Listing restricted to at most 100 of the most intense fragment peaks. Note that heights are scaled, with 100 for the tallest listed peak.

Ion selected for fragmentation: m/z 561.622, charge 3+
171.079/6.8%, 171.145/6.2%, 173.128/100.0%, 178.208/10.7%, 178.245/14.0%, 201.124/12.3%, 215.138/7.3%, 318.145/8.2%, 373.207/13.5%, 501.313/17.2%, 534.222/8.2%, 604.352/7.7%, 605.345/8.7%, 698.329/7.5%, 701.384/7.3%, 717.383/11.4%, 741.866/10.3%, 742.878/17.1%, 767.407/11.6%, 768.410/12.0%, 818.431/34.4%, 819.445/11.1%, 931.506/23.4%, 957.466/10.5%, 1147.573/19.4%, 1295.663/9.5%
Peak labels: a(2) (173.128) | b(2) (201.124) | int IT (215.138) | y(3) (373.207) | y(4) (501.313) | y(6) (717.383) | y(13) 2+ (741.866) | y(7) (818.431) | y(8) (931.506) | y(10) (1147.573)
Candidates:
1. TVSTFSEITTDKPEK | 99%
Chemical formula: C73H119N17O28 | Monoisotopic mass: 1681.8410 Da | Matched intensity: 61% | Bonds covered: 7 of 14 | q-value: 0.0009 | Residues whose order the peaks leave open: T1-V2, S3-F5, S6-E7, T10-D11, P13-K15

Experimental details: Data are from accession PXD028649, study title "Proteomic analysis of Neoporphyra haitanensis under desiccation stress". Origin (species): Pyropia haitanensis. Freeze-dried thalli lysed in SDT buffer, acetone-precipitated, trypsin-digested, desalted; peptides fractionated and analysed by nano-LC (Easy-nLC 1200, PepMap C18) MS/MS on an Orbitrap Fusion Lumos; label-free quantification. The sample: material: thalli; treatment: hydrated (control). Digestion protease: trypsin. Instrument = Orbitrap Fusion Lumos; fragmentation = HCD.